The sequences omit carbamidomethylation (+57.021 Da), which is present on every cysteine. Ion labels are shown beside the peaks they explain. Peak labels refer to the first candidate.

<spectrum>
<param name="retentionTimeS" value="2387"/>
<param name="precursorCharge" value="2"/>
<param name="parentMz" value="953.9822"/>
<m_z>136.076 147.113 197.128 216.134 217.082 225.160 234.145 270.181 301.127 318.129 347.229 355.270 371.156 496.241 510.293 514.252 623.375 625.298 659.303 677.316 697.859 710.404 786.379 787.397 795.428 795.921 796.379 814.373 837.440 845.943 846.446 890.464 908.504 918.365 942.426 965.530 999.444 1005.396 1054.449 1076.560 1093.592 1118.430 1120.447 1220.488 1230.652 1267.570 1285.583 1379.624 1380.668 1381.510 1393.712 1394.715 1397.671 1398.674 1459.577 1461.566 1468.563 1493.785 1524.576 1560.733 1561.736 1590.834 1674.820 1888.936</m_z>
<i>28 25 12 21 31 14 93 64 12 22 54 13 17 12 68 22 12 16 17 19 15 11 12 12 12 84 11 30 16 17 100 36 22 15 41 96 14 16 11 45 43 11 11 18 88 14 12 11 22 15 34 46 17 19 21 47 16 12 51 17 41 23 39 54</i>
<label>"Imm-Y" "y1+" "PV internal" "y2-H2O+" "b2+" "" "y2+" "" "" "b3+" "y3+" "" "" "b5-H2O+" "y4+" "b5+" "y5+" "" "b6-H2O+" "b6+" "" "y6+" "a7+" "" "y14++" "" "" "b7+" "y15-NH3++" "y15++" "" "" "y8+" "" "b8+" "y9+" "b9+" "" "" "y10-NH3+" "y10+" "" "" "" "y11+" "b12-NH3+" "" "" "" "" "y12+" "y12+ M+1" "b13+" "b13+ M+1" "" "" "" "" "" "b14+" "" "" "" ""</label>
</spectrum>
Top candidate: TDTPVYHQGPTSIYLSK (confident)
Modified residues: none | Elemental formula: C86H131N21O28 | Monoisotopic mass: 1905.9472 Da | Bond coverage: 13 of 16 | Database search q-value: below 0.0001 | Protein match: lytic cellulose monooxygenase (C4-dehydrogenating) (SMACR_01515, A0A8S8Z9X5) | Residues: 81-97

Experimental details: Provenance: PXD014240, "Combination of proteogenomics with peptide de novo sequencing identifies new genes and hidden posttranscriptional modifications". organism=Sordaria macrospora. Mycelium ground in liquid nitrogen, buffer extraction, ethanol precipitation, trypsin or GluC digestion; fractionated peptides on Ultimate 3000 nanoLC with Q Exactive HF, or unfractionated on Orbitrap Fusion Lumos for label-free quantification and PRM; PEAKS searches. The sample: strain: R19027 (wild type); genotype: wild type; genome: PRJNA391581; material: mycelium; time: 7 days; medium: BMM liquid medium; method: trypsin digestion, pH 8. Protein digestion was performed with trypsin.